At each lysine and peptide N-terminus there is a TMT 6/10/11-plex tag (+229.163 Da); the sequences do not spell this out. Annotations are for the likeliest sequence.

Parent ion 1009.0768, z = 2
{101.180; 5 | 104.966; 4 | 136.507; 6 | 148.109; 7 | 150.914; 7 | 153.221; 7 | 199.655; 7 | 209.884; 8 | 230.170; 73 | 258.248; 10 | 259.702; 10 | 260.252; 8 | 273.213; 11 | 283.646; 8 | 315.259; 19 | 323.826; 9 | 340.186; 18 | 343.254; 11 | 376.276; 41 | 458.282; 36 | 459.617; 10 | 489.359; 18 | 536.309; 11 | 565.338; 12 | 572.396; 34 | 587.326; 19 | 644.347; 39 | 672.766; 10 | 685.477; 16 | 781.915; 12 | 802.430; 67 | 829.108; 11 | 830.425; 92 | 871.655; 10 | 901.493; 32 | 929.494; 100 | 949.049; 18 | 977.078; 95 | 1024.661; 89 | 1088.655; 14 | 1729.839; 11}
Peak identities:
- 929.494: b6
- 977.078: precursor-CH4SO(2+)
- 830.425: b5
- 1024.661: y7-CH4SO
- 230.170: intact tag
- 802.430: a5
- 376.276: y1
- 644.347: b4
- 458.282: b2
- 572.396: y3-CH4SO
- 901.493: a6
- 315.259: a1
- 587.326: b3
- 340.186: int PLE
- 489.359: y2
- 685.477: y4-CH4SO
- 1088.655: y7
- 343.254: b1
Best candidate: LDEGWVPLEIM[Oxidation]IK
Probability correct: 99%
Elemental formula: C88[13C]8H155N17[15N]2O25S
Monoisotopic mass: 2016.1371 Da
Error: +0.9 ppm
Explained intensity: 79%
Bonds covered: 8 of 12
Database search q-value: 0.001
Protein match: La ribonucleoprotein (SSB, A0A8C0TUD6)
Organism: Canis lupus
Measured neutral mass: 2016.139 Da
Stretches of unproven order: P7-M11

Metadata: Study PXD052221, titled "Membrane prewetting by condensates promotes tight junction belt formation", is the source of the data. Taxonomy: Canis lupus familiaris. Sample conditions: strain: MDCK-II. The protease used was trypsin. Data were collected on Orbitrap Fusion Lumos.